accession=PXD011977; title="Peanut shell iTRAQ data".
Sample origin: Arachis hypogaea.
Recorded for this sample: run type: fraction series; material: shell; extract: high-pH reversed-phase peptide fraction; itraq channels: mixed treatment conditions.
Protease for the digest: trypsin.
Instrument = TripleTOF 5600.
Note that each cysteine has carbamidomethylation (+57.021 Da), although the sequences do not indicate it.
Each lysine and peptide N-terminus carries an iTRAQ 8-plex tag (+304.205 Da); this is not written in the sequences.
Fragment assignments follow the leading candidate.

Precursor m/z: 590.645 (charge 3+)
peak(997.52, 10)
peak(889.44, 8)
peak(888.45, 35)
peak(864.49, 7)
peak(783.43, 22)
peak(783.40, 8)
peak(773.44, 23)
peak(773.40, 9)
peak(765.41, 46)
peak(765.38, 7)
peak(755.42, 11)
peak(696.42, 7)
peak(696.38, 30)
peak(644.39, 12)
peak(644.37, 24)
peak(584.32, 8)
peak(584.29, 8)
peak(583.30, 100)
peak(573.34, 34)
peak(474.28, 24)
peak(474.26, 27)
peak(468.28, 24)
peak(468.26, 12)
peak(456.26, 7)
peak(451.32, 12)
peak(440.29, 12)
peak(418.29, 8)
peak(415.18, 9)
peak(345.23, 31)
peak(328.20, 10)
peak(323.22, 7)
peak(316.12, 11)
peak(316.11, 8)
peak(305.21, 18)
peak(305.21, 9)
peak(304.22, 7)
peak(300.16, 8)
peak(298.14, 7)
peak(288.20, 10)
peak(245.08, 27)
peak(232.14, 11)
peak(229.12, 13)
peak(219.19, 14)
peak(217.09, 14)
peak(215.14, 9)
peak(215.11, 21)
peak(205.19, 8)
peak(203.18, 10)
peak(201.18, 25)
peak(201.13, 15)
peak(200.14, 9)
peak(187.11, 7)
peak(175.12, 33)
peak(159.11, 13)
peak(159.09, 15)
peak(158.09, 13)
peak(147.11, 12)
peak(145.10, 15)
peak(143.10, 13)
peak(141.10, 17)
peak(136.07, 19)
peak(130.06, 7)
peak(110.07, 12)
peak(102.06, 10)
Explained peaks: 102.06 (immonium E), 136.07 (immonium Y), 158.09 (y1-NH3), 159.11 (internal-SV-CO), 175.12 (y1), 187.11 (internal-SV), 215.11 (y2-NH3), 229.12 (internal-DL), 232.14 (y2), 245.08 (internal-DE), 300.16 (internal-EAV), 305.21 (tag ion), 328.20 (y3-NH3), 345.23 (y3), 415.18 (internal-VDEA), 440.29 (a1), 456.26 (y4-H2O), 468.28 (b1), 474.26 (y4), 573.34 (y5), 583.30 (b2), 644.37 (y6), 696.38 (b3), 755.42 (a4), 765.41 (b4-H2O), 773.40 (y7), 783.43 (b4), 864.49 (b5-H2O), 888.45 (y8), 997.52 (b6)
Match: YDLSVDEAVELGR [0.99]
Mods: only the fixed ones
Molecular formula: C70[13C]7H124N19[15N]O27
Calculated mass: 1768.9150 Da
Explained intensity: 62%
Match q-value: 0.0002
Neutral mass: 1768.913 Da
Residues the ladder does not order: none